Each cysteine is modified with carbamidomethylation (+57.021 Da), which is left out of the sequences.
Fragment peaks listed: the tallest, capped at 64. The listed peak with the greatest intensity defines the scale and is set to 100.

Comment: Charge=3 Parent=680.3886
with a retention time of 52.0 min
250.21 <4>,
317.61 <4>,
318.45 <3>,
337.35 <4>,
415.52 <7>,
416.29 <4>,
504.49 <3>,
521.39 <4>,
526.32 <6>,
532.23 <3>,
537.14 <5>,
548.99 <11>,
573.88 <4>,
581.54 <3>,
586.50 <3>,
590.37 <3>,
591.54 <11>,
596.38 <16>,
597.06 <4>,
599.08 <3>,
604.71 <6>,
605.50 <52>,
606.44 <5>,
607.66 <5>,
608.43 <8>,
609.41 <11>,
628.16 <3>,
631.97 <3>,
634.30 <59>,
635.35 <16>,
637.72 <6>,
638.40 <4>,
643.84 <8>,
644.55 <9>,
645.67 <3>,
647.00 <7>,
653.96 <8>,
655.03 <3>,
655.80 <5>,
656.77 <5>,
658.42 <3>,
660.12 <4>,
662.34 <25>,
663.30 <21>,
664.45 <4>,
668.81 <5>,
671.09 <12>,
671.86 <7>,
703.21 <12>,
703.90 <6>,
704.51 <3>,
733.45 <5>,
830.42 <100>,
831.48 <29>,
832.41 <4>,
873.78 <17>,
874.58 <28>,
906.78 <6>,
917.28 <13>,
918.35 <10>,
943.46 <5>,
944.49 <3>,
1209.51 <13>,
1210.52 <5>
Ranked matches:
1. ASK(+6.02)PMK(+6.02)PAASDLPVPAEGVR(+6.02)	near certain
Formula: C70[13C]18H149N25O27S; Theoretical neutral mass: 2038.1379 Da; Intensity explained: 56%; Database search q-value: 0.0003; Neutral mass: 2038.144 Da; Stretches of unproven order: A1-K3, P4-P7, A8-D11, A16-E17, G18-R20
Peak labels: 337.35 is y3, 537.14 is y5, 548.99 is b11++, 596.38 is b12-H2O++, 605.50 is b12++, 634.30 is y6, 635.35 is y6 iso1, 638.40 is b6-NH3, 644.55 is y13++, 653.96 is b13++, 703.21 is b14++, 733.45 is y7, 830.42 is y8, 831.48 is y8 iso1, 873.78 is y17++, 943.46 is y9, 944.49 is y9 iso1, 1209.51 is b12, 1210.52 is b12 iso1

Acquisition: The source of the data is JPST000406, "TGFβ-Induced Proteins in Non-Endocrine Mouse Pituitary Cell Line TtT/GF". The biological material was derived from Mus musculus. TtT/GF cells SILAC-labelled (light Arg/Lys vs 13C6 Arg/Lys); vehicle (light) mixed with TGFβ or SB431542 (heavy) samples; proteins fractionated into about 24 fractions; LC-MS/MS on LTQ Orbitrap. Conditions of this sample: strain: TtT/GF; material: cultured cells; silac mix: vehicle (light) and SB431542 TGFβ receptor I inhibitor (heavy); fraction: fraction 22. Proteins were proteolysed with trypsin. For these measurements the instrument was LTQ Orbitrap. Expect fragment mass errors of up to 0.5 m/z.